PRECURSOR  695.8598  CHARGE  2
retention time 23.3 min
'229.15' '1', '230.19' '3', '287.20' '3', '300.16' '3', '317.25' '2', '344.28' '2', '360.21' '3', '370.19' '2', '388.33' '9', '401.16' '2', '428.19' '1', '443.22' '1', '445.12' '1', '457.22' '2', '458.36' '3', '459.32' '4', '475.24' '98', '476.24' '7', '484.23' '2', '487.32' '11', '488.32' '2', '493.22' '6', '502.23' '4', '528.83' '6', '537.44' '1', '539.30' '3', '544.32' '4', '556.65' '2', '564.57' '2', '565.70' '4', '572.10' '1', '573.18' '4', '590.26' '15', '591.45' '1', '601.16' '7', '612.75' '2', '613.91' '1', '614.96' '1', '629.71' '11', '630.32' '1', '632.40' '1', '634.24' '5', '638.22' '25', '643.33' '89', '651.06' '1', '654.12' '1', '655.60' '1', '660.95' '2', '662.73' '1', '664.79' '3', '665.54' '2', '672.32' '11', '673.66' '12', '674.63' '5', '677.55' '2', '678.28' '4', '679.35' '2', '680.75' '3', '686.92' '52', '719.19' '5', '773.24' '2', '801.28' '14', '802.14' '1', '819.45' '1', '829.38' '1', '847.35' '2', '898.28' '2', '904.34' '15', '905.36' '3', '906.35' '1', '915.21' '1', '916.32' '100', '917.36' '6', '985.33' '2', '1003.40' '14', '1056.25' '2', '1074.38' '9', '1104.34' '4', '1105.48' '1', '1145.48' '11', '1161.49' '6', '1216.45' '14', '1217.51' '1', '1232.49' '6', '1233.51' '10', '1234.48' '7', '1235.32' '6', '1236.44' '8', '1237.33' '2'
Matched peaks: y5 475.24; y6 +D 590.26; y7 +E 719.19; y8 +Q 847.35; y9 +G 904.34; y11 +TV 1104.34; b1 +(tmt)-G 287.20; b3 +TV 487.32; b4 +G 544.32; b5 +Q 672.32; b6 +E 801.28; b7 +D 916.32; b9 +SA 1074.38; b10 +A 1145.48; b11 +A 1216.45; y3-NH3 300.16; y5-H2O 457.22; y6-NH3 573.18; b7-H2O 898.28; a3 459.32; y4 or b2 388.33; y10 or b8 1003.40; parent-H2O^2 686.92; y5 iso1 476.24; b3 iso1 488.32; y6 iso1 591.45; b6 iso1 802.14; y9 iso1 905.36; b7 iso1 917.36; y11 iso1 1105.48; b11 iso1 1217.51
Sequences that fit:
1) (tmt)-GTVGQEDSAAAR [99%]
Chemical formula: C53[13C]4H96N17[15N]O22 | Monoisotopic mass: 1389.7051 Da | Matched intensity: 60% | Backbone bonds with an ion: 9 of 11 | Organism: Mus musculus | Neutral mass: 1389.705 Da

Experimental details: This one is from Mus musculus. Digestion protease: trypsin. Fragmentation technique: CID. Fragment tolerance: 0.5 m/z.